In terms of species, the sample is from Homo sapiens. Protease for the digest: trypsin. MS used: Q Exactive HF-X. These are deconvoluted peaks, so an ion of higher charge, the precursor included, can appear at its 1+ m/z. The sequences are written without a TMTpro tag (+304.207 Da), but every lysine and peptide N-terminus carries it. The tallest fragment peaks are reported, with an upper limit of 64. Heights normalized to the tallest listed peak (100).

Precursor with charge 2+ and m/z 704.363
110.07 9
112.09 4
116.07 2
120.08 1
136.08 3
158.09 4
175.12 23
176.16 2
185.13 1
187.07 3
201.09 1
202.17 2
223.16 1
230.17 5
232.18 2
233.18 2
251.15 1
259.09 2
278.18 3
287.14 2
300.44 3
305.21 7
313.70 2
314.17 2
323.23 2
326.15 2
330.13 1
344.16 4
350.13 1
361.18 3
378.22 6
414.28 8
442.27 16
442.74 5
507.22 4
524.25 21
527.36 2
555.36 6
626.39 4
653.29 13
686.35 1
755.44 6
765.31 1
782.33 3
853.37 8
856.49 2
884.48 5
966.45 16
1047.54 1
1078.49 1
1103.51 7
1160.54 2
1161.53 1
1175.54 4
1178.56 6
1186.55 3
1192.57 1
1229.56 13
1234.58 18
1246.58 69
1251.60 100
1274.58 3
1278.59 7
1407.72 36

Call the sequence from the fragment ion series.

Neutral precursor mass: 1406.711 Da, from m/z 704.363 at charge 2+.

y series, reading in from the C-terminus, initial value water plus a proton (19.018):
y1 175.12: +156.10 = R
y ion 361.18: +186.06 = tentatively W, or A + D, or E + G, order unknown
y ion 524.25: +163.07 = Y
y ion 653.29: +129.04 = E
y ion 782.33: +129.04 = E
y ion 853.37: +71.04 = A
y ion 966.45: +113.08 = L/I
From the last y ion to the whole peptide (MH+): 441.27 = H with the terminal +304.21

From the N-terminus, the b series, with one proton (1.007) as its origin:
b1 442.27: +441.26 = H with the terminal +304.21
b2 555.36: +113.09 = L/I
b3 626.39: +71.03 = A
b4 755.44: +129.05 = E
b5 884.48: +129.04 = E
b6 1047.54: +163.06 = Y
MH+ less water exceeds the last b ion by 342.17, corresponding to tentatively R + W, order unknown

Putting the steps together: HLAEEY<186.06>R. This is not a full sequence. Any L could be I.

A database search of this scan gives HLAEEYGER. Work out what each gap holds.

- GE: calculated 186.064, observed 186.06
Its calculated mass is 1406.711 Da, and the precursor gives 1406.711.

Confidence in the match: 99%
Peak labels: y1+ +R 175.12, y3+ +GE 361.18, y4+ +Y 524.25, y5+ +E 653.29, y6+ +E 782.33, y7+ +A 853.37, y8+ +L 966.45, b1+ +H 442.27, b2+ +L 555.36, b3+ +A 626.39, b4+ +E 755.44, b4++ 378.22, b5+ +E 884.48, b5++ 442.74, b6+ +Y 1047.54, y1-NH3+ 158.09, y2-NH3+ 287.14, y3-NH3+ 344.16, y4-NH3+ 507.22, y6-NH3+ 765.31, a1+ 414.28, a2+ 527.36, a5+ 856.49, precursor+ 1407.72, int LAE 314.17, int AEE 330.13, int EYG 350.13, imm. H 110.07, imm. R-NH3 112.09, imm. Y 136.08, intact tag 305.21